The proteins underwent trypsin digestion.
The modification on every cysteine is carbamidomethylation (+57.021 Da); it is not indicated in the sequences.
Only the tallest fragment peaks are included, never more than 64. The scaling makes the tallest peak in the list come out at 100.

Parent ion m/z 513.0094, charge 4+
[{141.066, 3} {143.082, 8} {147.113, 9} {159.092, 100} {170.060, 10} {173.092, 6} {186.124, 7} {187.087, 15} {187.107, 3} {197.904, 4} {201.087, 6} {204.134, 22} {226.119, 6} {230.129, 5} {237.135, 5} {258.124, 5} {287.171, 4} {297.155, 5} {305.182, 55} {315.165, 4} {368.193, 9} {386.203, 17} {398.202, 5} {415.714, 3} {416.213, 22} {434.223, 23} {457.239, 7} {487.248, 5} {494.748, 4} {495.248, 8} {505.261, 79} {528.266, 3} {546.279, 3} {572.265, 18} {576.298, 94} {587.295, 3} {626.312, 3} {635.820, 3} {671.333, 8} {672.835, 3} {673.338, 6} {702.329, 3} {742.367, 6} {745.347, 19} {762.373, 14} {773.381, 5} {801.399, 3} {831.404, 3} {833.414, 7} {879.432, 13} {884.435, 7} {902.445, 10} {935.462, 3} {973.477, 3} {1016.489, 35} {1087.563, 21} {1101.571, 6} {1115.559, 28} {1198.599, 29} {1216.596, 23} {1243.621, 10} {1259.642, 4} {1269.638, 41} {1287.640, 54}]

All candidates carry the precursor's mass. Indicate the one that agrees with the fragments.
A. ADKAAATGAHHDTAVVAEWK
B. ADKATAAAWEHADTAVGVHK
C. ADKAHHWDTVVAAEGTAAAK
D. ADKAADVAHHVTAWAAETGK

D
Series b and y, matched ions: 4 for A, 4 for B, 3 for C and 19 for D.

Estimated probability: 0.99
Marked peaks:
143.082	int AA
147.113	y_1
159.092	imm. W
173.092	int TA
186.124	y_2-H2O
187.107	y_2-NH3
201.087	int AE
204.134	y_2
230.129	int AW-CO
237.135	int HV
258.124	int AW
287.171	a_3
297.155	b_3-H2O
305.182	y_3
315.165	b_3
368.193	b_4-H2O
386.203	b_4
416.213	y_4-H2O
434.223	y_4
457.239	b_5
487.248	y_5-H2O
495.248	y_19⁴⁺
505.261	y_5
572.265	b_6
576.298	y_6
671.333	b_7
742.367	b_8
745.347	y_7-NH3
762.373	y_7
833.414	y_8
879.432	b_9
1016.489	b_10
1087.563	a_11
1115.559	b_11
1198.599	b_12-H2O
1216.596	b_12
1259.642	a_13
1269.638	b_13-H2O
1287.640	b_13